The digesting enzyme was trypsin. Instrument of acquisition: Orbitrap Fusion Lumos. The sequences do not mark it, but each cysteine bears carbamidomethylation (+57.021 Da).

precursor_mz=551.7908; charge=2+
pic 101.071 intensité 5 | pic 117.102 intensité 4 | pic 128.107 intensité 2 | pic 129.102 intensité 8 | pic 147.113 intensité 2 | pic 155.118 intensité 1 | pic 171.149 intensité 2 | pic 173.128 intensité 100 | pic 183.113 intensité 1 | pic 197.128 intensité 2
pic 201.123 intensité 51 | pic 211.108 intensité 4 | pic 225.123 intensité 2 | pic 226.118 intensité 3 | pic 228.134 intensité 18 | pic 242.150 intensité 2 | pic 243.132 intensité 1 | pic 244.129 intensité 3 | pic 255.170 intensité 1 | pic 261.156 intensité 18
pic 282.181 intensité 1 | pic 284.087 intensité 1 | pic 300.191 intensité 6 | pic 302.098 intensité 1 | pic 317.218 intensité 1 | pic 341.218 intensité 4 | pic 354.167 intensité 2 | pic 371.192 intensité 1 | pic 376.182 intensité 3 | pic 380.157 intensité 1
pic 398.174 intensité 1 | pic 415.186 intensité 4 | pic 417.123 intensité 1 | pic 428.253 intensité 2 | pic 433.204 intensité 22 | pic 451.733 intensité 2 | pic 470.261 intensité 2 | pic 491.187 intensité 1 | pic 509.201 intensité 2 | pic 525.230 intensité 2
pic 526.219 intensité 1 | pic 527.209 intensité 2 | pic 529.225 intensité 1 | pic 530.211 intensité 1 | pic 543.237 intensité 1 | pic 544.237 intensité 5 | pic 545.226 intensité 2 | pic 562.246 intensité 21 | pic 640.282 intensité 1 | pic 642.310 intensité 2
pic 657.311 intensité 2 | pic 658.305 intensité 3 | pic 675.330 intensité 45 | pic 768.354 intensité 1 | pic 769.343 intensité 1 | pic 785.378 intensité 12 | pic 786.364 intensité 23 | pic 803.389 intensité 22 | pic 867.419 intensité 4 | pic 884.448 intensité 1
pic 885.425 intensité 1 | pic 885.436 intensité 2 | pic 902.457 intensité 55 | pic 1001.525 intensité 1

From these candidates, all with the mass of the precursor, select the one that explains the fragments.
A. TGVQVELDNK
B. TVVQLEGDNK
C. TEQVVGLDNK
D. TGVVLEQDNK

Answer: B
Matches among the b and y ions: 4 for A, 13 for B, 4 for C and 4 for D.

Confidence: 99%
What each peak is: 101.07 = immonium Q | 129.10 = y1-H2O | 147.11 = y1 | 173.13 = a2 | 183.11 = b2-H2O | 201.12 = b2 | 225.12 = internal LE-H2O | 228.13 = internal VQ | 242.15 = internal QL | 243.13 = internal LE | 244.13 = y2-NH3 | 261.16 = y2 | 282.18 = b3-H2O | 284.09 = internal EGD-H2O | 300.19 = b3 | 302.10 = internal EGD | 341.22 = internal VQL | 371.19 = internal QLE | 376.18 = y3 | 428.25 = b4 | 433.20 = y4 | 451.73 = y8^2 | 470.26 = internal VQLE | 544.24 = y5-H2O | 562.25 = y5 | 658.31 = y6-NH3 | 675.33 = y6 | 785.38 = y7-H2O | 786.36 = y7-NH3 | 803.39 = y7 | 884.45 = y8-H2O | 885.44 = y8-NH3 | 902.46 = y8 | 1001.53 = y9